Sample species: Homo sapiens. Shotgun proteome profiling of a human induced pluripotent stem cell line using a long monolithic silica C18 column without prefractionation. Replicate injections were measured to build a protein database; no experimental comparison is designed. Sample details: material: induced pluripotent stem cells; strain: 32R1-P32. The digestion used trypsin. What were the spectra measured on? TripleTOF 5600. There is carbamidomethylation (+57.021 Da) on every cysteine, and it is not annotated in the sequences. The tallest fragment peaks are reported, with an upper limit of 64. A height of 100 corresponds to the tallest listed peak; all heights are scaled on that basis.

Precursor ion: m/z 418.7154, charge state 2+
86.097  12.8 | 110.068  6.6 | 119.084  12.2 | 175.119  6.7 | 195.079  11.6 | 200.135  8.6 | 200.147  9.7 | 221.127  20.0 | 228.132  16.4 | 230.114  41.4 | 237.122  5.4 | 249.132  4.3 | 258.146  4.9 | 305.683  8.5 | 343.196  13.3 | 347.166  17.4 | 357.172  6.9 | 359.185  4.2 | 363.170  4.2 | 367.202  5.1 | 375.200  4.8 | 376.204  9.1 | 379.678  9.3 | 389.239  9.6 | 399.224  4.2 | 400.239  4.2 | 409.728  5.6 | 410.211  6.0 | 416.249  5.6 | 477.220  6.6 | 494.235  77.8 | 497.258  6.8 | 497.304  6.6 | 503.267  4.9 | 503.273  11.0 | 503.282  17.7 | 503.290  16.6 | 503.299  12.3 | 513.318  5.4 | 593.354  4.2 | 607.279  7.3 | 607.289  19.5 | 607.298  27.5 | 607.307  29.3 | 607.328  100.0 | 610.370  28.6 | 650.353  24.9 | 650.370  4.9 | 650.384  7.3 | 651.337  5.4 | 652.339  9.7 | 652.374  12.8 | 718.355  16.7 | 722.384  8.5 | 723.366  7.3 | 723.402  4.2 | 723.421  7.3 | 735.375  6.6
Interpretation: TQIFGDR (confidence 0.95)
PTMs: none
Molecular formula: C36H57N11O12
Precursor mass error: -3.1 ppm
Explained intensity: 38%
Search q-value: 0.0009
Protein's organism: Homo sapiens
Order not shown by the fragments: G5-D6
Peak assignments: 175.119 -> y1 | 347.166 -> y3 | 494.235 -> y4 | 607.328 -> y5 | 735.375 -> y6 | 230.114 -> b2 | 343.196 -> b3 | 718.355 -> y6-NH3 | 359.185 -> y6-H2O++ | 86.097 -> Imm-L/I